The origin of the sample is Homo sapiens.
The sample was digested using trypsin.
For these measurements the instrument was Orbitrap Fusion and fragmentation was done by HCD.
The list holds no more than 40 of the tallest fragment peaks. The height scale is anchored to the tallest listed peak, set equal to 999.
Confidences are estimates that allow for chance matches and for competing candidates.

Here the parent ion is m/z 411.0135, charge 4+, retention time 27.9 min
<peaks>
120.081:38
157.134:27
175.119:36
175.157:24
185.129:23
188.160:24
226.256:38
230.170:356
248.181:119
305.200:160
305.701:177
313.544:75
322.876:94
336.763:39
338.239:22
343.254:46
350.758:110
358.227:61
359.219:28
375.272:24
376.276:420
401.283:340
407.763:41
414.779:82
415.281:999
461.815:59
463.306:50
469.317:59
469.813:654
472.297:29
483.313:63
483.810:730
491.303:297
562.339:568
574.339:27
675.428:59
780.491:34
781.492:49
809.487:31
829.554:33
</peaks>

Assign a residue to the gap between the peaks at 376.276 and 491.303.
The interval measures 115.027 and matches aspartate (D), residue mass 115.027.

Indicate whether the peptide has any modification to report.
Yes, the following: a TMT 6/10/11-plex tag on the N-terminus, a TMT 6/10/11-plex tag on K2 and a TMT 6/10/11-plex tag on K8.

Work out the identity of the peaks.
157.134 (IA-CO internal); 185.129 (IA internal); 230.170 (intact tag); 322.876 (b4+++); 343.254 (b1+); 350.758 (b2++); 376.276 (y1+); 415.281 (b3++); 483.810 (b4++); 491.303 (y2+); 562.339 (y3+); 675.428 (y4+); 829.554 (b3+)

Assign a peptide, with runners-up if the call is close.
[+229.1629]-LK[+229.1629]EHIADK[+229.1629] [99%]

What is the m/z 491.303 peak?
Identity of m/z 491.303: y2+ - the last 2 residues (DK), charge 1+.

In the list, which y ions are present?
y1, y2, y3 and y4.

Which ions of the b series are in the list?
b1, b2, b3 and b4.

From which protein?
Glycerol-3-phosphate acyltransferase 3 (GPAT3, Q53EU6), residues 286 to 293.